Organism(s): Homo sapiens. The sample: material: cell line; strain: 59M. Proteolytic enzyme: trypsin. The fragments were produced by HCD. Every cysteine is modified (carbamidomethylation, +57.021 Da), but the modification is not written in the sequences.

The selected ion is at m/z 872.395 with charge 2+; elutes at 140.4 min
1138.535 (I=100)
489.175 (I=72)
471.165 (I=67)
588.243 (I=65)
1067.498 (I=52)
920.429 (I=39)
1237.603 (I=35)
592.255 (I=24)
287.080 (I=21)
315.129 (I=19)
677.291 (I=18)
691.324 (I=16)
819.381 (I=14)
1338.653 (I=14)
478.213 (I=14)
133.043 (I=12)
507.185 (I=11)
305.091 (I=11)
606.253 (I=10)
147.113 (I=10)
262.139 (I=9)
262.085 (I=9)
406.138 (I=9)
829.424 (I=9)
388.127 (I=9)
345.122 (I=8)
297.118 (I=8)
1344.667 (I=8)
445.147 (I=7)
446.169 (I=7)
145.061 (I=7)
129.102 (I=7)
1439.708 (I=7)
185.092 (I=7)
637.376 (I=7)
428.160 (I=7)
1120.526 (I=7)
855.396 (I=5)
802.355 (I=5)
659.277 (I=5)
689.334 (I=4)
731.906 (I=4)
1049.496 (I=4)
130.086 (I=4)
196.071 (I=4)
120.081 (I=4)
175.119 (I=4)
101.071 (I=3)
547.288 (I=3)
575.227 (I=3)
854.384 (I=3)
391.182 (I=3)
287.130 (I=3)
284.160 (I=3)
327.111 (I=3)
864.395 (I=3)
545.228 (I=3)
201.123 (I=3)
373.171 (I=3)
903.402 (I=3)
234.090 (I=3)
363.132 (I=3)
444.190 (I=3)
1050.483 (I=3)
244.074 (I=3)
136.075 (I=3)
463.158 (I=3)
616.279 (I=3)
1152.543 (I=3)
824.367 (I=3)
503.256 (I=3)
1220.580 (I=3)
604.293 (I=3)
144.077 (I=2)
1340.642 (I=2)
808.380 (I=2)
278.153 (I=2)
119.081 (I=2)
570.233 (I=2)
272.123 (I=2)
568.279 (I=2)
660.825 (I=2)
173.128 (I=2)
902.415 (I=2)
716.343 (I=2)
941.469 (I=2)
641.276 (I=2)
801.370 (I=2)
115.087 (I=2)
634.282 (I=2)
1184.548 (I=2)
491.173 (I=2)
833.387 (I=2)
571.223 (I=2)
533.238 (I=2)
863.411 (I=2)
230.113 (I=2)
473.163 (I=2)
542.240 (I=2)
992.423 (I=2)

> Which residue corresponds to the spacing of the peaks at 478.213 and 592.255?
A residue mass of 114.043, that of asparagine (N), matches the observed gap of 114.042.

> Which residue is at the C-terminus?
Lysine (K).

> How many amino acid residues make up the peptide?
It contains 15 residues.

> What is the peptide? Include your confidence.
[+43.0058]-TCTTVAFTQVNSEDK
How sure: confident, 99%
Runners-up: n/a

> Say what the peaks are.
101.071 Imm-Q
120.081 Imm-F
129.102 y1-H2O
130.086 y1-NH3
133.043 Imm-C(cam)
145.061 b1
147.113 y1
173.128 internal TV-CO
201.123 internal TV
230.113 internal TQ
234.090 internal CT-CO
244.074 internal CT-H2O
262.085 internal CT
262.139 y2
287.080 b2-H2O
305.091 b2
345.122 internal CTT-H2O
363.132 internal CTT
373.171 y3-H2O
388.127 b3-H2O
391.182 y3
406.138 b3
478.213 y4
489.175 b4-H2O
507.185 b4
575.227 y5-NH3
588.243 b5-H2O
592.255 y5
606.253 b5
659.277 b6-H2O
660.825 y12-H2O++
677.291 b6
691.324 y6
801.370 y7-H2O
802.355 y7-NH3
819.381 y7
824.367 b7
902.415 y8-H2O
903.402 y8-NH3
920.429 y8
1049.496 y9-H2O
1067.498 y9
1120.526 y10-H2O
1138.535 y10
1152.543 b10
1220.580 y11-NH3
1237.603 y11
1338.653 y12
1439.708 y13

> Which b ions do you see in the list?
b1, b2, b3, b4, b5, b6, b7 and b10.

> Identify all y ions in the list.
y1, y2, y3, y4, y5, y6, y7, y8, y9, y10, y11, y12 and y13.